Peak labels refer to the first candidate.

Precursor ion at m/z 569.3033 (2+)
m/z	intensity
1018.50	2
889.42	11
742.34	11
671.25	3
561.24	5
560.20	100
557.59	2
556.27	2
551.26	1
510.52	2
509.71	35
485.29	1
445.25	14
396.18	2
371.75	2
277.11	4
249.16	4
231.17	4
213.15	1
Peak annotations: y2 +ET 249.16, y3 +F 396.18, b3 +[TMT6plex]-GVV 485.29, b4 +A 556.27, b5 +D 671.25, b6 +A 742.34, b7 +F 889.42, b8 +E 1018.50, y2-H2O 231.17, precursor-H2O²⁺ 560.20
ID: [TMT6plex]-GVVADAFET
Confidence: high
Calculated mass: 1136.5916 Da
From protein: 40S ribosomal protein S7 (PAPYR_4824, A0ABQ8UJ93)
Position in protein: 13-21
Species: Paratrimastix pyriformis
Precursor neutral mass: 1136.592 Da
Order not fixed by the main ion series: G1-V3

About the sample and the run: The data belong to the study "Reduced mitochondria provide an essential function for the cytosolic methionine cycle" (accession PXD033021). The sample material stems from Paratrimastix pyriformis. Sample details: material: cells; tmt channels: differential centrifugation subcellular fractions (LOPIT). Enzyme used for proteolysis: trypsin. Recorded with CID fragmentation (instrument: Orbitrap Fusion). Fragment tolerance: 0.5 m/z.